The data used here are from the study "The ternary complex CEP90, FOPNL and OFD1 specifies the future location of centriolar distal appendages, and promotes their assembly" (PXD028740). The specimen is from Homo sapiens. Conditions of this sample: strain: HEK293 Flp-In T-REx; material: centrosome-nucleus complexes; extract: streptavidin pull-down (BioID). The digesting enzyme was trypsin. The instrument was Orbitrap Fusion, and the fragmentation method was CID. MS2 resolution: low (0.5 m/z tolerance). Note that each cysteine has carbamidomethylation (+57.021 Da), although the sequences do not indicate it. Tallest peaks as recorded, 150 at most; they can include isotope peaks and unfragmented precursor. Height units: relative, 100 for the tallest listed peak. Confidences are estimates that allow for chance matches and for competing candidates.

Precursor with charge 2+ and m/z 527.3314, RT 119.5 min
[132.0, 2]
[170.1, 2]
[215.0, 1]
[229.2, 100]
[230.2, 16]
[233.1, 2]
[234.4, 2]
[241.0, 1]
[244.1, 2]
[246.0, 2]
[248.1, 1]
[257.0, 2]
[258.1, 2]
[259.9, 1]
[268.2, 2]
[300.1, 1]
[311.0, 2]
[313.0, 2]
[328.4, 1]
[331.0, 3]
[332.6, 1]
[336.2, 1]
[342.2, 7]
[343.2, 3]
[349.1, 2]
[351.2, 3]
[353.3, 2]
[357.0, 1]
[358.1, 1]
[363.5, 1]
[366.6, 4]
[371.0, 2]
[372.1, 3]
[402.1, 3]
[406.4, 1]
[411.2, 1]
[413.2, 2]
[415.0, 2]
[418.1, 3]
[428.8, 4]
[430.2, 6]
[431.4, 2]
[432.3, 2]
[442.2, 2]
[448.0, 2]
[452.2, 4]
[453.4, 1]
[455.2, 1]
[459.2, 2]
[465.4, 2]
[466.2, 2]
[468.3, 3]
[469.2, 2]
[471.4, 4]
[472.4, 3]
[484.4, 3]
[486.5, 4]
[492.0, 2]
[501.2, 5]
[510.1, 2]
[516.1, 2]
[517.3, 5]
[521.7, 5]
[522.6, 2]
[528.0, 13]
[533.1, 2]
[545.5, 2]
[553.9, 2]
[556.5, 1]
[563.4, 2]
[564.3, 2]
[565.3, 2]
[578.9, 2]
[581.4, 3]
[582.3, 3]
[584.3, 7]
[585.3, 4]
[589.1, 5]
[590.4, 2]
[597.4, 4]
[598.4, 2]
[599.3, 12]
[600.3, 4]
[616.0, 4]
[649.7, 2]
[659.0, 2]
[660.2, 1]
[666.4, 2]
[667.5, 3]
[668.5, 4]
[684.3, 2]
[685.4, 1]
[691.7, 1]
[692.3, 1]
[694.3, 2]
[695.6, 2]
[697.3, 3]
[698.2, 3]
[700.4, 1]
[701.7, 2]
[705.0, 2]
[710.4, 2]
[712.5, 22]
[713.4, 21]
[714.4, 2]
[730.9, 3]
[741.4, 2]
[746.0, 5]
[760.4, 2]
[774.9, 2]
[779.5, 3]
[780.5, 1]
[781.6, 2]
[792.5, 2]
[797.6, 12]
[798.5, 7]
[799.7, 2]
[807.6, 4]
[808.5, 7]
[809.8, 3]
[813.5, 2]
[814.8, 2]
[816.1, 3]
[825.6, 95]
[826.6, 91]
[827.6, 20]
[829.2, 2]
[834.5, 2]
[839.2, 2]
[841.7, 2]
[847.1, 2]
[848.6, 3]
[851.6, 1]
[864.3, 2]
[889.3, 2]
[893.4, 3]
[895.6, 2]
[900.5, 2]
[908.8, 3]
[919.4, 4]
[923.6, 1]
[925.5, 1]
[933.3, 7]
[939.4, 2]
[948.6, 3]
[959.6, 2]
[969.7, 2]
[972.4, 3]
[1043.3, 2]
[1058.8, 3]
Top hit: KLELDILPL
Probability: 98%
Modified residues: none | Error: +0.1 ppm | Intensity explained: 36% | Bond coverage: 4 of 8 | Measured neutral mass: 1052.648 Da | Termini: one end was not made by the enzyme
Matched peaks: 229.2: y2 | 342.2: y3 | 484.4: b4 | 581.4: b5-H2O | 582.3: b5-NH3 | 599.3: b5 | 600.3: b5 iso1 | 712.5: b6 | 797.6: a7 | 807.6: b7-H2O | 808.5: b7-NH3 | 825.6: b7